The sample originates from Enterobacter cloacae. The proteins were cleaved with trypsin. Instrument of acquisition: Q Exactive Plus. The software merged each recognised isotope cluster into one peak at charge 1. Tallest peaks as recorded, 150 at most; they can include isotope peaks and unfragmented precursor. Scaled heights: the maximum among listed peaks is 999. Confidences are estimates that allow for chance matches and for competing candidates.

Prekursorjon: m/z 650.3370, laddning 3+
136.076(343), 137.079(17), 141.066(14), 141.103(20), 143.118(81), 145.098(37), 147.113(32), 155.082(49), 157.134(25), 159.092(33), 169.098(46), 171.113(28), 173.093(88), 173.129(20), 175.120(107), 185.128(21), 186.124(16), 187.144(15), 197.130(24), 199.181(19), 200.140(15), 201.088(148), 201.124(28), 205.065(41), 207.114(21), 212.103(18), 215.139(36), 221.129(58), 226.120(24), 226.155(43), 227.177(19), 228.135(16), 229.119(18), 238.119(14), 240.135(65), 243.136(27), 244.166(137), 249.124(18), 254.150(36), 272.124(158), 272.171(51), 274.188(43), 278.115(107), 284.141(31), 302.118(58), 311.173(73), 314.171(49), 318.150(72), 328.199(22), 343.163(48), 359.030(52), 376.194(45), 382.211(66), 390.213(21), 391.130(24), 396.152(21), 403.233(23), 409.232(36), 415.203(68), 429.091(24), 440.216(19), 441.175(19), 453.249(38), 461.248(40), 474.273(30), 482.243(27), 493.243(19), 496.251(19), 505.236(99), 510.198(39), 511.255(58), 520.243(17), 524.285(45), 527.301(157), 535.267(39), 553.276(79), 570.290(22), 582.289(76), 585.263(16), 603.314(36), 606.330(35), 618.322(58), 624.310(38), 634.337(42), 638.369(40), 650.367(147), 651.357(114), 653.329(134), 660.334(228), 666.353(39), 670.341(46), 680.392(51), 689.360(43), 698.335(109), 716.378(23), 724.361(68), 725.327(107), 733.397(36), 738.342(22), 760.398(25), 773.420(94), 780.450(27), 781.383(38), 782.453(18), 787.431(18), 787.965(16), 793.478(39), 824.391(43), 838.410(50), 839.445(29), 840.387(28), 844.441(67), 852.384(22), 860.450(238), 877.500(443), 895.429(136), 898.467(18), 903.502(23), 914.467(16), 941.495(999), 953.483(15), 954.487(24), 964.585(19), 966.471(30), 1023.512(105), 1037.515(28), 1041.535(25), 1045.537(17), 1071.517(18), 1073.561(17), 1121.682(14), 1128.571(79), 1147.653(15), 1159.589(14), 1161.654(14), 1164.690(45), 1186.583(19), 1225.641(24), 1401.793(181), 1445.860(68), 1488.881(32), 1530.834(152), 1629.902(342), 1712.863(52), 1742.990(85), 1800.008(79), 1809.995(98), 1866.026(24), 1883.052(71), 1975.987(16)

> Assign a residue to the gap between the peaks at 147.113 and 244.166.
Gap 97.053: proline (P), residue mass 97.053.

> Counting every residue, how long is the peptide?
A total of 21 residues.

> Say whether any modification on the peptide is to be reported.
Yes, as follows: oxidation on M16.

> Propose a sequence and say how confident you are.
AEAAPAAAAGGGIPGM[Oxidation]LPWPK
Confidence in the match: near certain, 99%

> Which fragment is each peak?
147.113 (y1), 159.092 (immonium W), 173.093 (a2), 201.088 (b2), 207.114 (y3-NH3 2+), 226.155 (y2-H2O), 228.135 (internal-GGI), 240.135 (internal-AAP), 244.166 (y2), 272.124 (b3), 302.118 (internal-PGM[Oxidation]), 311.173 (internal-AAPA), 318.150 (internal-GM[Oxidation]L), 343.163 (b4), 382.211 (internal-PAAAA), 415.203 (internal-IPGM[Oxidation]), 440.216 (b5), 493.243 (b6-H2O), 511.255 (b6), 527.301 (y4), 582.289 (b7), 653.329 (b8), 698.335 (internal-PGM[Oxidation]LPW), 724.361 (b9), 781.383 (b10), 838.410 (b11), 839.445 (y18 2+), 844.441 (y7), 877.500 (y8-CH4SO), 895.429 (b12), 941.495 (y8), 1225.641 (y12)

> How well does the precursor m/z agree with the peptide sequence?
Computed m/z 650.3365, giving +0.8 ppm error.

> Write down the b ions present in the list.
b2, b3, b4, b5, b6, b7, b8, b9, b10, b11 and b12.